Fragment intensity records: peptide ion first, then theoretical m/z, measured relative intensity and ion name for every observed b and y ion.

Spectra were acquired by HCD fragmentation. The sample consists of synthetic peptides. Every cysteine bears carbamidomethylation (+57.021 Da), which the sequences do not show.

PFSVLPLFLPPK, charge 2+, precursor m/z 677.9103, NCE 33
341.22 100% [y(3)], 811.51 38% [y(7)], 1110.69 28% [y(10)], 245.13 26% [b(2)], 332.16 22% [b(3)], 244.17 19% [y(2)], 431.23 18% [b(4)], 924.59 15% [y(8)],
1257.76 8% [y(11)], 544.31 7% [b(5)], 147.11 6% [y(1)]

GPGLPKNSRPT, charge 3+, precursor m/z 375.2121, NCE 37
574.29 100% [y(5)], 702.39 41% [y(6)], 799.44 39% [y(7)], 155.08 32% [b(2)], 400.22 31% [y(7)++], 460.25 30% [y(4)], 217.12 17% [y(2)], 212.10 12% [b(3)],
351.70 11% [y(6)++], 373.22 4% [y(3)], 485.28 3% [y(9)++], 969.55 1% [y(9)], 325.19 1% [b(4)]

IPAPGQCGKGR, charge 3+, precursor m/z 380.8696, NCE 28
430.21 100% [y(8)++], 465.73 18% [y(9)++], 514.26 10% [y(10)++], 859.42 7% [y(8)], 381.69 6% [y(7)++], 762.37 5% [y(7)], 577.29 3% [y(5)], 211.14 2% [b(2)],
417.26 2% [y(4)], 705.35 1% [y(6)], 232.14 1% [y(2)], 353.18 1% [y(6)++], 175.12 1% [y(1)], 282.18 1% [b(3)], 930.46 1% [y(9)], 360.24 1% [y(3)],
289.15 1% [y(5)++], 209.13 1% [y(4)++]

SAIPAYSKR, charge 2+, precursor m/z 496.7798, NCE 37
721.40 100% [y(6)], 361.20 32% [y(6)++], 624.35 28% [y(5)], 553.31 22% [y(4)], 175.12 14% [y(1)], 159.08 10% [b(2)], 390.25 5% [y(3)], 834.48 3% [y(7)],
272.16 2% [b(3)], 303.21 2% [y(2)], 312.68 1% [y(5)++], 277.16 1% [y(4)++], 417.75 1% [y(7)++], 369.21 1% [b(4)]

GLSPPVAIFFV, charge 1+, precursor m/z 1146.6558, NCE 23
889.52 100% [y(8)], 735.44 86% [b(8)], 882.51 72% [b(9)], 1029.58 56% [b(10)], 622.36 38% [b(7)], 976.55 20% [y(9)], 551.32 13% [b(6)]